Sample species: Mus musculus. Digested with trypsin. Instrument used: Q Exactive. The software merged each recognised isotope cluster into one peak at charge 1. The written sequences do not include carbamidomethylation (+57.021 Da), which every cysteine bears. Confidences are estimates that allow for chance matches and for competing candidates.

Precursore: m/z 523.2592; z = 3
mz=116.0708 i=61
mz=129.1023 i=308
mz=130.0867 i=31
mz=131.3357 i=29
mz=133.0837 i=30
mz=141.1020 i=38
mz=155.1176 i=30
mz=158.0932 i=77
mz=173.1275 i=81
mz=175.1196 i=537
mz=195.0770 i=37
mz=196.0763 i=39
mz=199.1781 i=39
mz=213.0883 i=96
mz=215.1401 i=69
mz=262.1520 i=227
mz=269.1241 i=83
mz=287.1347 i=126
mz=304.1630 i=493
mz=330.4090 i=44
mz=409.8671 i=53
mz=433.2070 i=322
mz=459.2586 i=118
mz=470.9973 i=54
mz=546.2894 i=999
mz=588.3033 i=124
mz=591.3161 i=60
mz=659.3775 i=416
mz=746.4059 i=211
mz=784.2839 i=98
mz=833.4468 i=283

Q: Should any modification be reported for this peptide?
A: Yes. Modification list: oxidation on M7.

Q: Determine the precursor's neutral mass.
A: In daltons, 1566.756, from (m/z − 1.00728) × 3.

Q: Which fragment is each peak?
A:
  158.09 y1-NH3
  175.12 y1
  287.13 y2-NH3
  304.16 y2
  433.21 y3
  459.26 b5
  546.29 y4
  588.30 b6
  659.38 y5
  746.41 y6
  833.45 y7

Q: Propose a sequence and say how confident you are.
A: KTGTAEM(ox)SSILEER
P(correct): 99%

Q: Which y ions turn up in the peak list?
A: y1, y2, y3, y4, y5, y6 and y7.

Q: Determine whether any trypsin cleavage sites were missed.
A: Number missed: 1, directly after K1.